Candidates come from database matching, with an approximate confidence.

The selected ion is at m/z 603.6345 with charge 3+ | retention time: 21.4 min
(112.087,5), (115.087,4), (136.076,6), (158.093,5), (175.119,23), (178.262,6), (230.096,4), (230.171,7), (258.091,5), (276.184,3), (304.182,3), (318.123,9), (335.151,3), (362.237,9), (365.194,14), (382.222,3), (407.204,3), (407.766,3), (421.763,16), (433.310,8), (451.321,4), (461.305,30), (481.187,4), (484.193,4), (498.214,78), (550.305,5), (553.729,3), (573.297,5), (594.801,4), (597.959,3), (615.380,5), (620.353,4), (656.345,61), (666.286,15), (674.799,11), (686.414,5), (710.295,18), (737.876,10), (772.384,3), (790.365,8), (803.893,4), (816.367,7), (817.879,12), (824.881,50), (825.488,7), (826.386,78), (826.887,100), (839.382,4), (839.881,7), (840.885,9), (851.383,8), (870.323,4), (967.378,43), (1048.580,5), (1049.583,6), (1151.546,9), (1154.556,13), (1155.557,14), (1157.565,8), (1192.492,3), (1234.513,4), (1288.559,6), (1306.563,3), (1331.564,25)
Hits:
- (+304.21)-GVPGARPC(+57.02)PDYC(+57.02)R [very strong]
Modified residues: a TMTpro tag on the N-terminus, carbamidomethylation on C8 and carbamidomethylation on C12
Molecular formula: C70[13C]7H122N22[15N]2O22S2
Calculated mass: 1807.8782 Da
Bonds covered: 10 of 12
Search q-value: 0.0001
Species: Mus musculus
Neutral mass: 1807.882 Da
Stretches of unproven order: P3-G4, P9-D10
Peak identities:
mz,ion
112.087,imm(R-NH3)
136.076,imm(Y)
158.093,y1-NH3
175.119,y1
230.096,int PC(+57.02)-CO
258.091,int PC(+57.02)
318.123,y2-NH3
335.151,y2
362.237,b1
382.222,int PGAR
421.763,b6²⁺
433.310,a2
461.305,b2
481.187,y3-NH3
484.193,y7²⁺
498.214,y3
550.305,b8²⁺
553.729,y8-NH3²⁺
597.959,precursor-NH3³⁺
615.380,b4
656.345,b10²⁺
666.286,y11-NH3²⁺
674.799,y11²⁺
686.414,b5
710.295,y5
737.876,b11²⁺
825.488,b6-NH3
870.323,y6
967.378,y7
1234.513,y10-NH3
1331.564,y11-NH3

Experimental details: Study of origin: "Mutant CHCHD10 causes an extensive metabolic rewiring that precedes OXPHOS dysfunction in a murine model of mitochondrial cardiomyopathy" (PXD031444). The sample is from Mus musculus. Recorded for this sample: material: heart. The digest was prepared with trypsin. How were the spectra acquired? On Orbitrap Fusion Lumos, using HCD.